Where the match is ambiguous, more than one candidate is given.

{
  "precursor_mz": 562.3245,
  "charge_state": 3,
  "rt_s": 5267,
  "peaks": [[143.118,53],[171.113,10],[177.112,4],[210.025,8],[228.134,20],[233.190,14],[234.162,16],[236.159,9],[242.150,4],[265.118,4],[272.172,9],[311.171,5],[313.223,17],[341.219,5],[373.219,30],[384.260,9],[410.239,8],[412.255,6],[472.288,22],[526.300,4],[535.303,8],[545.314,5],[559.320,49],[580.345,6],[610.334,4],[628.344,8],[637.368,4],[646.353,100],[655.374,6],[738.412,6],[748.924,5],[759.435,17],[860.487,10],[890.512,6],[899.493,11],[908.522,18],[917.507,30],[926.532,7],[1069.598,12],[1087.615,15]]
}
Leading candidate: GIGLASVGLGTLSSVTPR
Certainty: very high, 99%
Elemental formula: C73H129N21O24 | Share of listed intensity explained: 83% | Bonds covered: 14 of 17 | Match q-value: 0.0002 | Residues the ladder does not order: G1-I2, S6-V7, P17-R18
Fragment ions: a2 at 143.118, b2 at 171.113, b3 at 228.134, GLA internal at 242.150, y2 at 272.172, a4 at 313.223, b4 at 341.219, y3 at 373.219, a5 at 384.260, b5 at 412.255, y4 at 472.288, y11-18^2+ at 535.303, y5 at 559.320, b7-18 at 580.345, y6-18 at 628.344, y6 at 646.353, b8 at 655.374, y16-18^2+ at 748.924, y7 at 759.435, y8 at 860.487, y9-18 at 899.493, b11-18 at 908.522, y9 at 917.507, b11 at 926.532, y11-18 at 1069.598, y11 at 1087.615

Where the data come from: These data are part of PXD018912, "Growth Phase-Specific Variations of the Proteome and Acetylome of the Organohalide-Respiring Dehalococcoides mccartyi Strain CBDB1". The sample comes from Dehalococcoides mccartyi CBDB1. Conditions of this sample: strain: CBDB1; material: cells; medium: carbonate-buffered synthetic medium with acetate, hydrogen and 1,2,3-trichlorobenzene. The digestion used trypsin.